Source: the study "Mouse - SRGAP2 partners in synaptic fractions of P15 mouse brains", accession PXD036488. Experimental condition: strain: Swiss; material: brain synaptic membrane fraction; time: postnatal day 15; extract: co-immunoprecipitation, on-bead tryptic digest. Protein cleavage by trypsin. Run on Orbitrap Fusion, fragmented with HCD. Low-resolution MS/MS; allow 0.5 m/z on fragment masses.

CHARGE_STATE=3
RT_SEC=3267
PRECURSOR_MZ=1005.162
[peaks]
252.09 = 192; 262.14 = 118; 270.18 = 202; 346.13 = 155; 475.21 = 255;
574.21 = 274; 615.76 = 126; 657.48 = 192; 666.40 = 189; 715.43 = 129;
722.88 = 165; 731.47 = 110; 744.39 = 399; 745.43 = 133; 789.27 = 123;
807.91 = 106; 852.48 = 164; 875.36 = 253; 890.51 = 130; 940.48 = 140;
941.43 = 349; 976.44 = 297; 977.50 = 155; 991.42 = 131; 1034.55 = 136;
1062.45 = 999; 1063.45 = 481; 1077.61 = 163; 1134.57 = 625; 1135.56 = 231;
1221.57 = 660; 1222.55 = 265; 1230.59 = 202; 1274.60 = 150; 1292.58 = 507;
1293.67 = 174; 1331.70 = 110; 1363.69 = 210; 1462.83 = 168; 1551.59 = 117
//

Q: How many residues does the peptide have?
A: A total of 30 residues.

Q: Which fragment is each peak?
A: b2 262.14, y3 346.13, y4 475.21, y5 574.21, b12++ 615.76, b13++ 666.40, y7 744.39, y7 iso1 745.43, b7 789.27, b17-H2O++ 852.48, y8 875.36, b8 890.51, b19++ 940.48, y9 976.44, y9 iso1 977.50, b9 991.42, a10 1034.55, b10 or y22++ 1062.45, y10 1077.61, y11 1134.57, y12 1221.57, y12 iso1 1222.55, b12 1230.59, y13-H2O or y26-H2O++ 1274.60, y13 1292.58, y13 iso1 1293.67, b13 1331.70, y14 1363.69, y16 1551.59

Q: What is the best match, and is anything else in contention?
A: NFSVGRQTTAPATMSTAASGTTMGLVEQAK, 99%

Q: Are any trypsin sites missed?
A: The chain stayed uncut after R6, which makes 1.

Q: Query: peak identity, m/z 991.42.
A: m/z 991.42 is b9: the first 9 residues (NFSVGRQTT), charge 1+.

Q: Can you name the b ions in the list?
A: b2, b7, b8, b9, b12, b13 and b19.

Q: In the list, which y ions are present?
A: y3, y4, y5, y7, y8, y9, y10, y11, y12, y13, y14 and y16.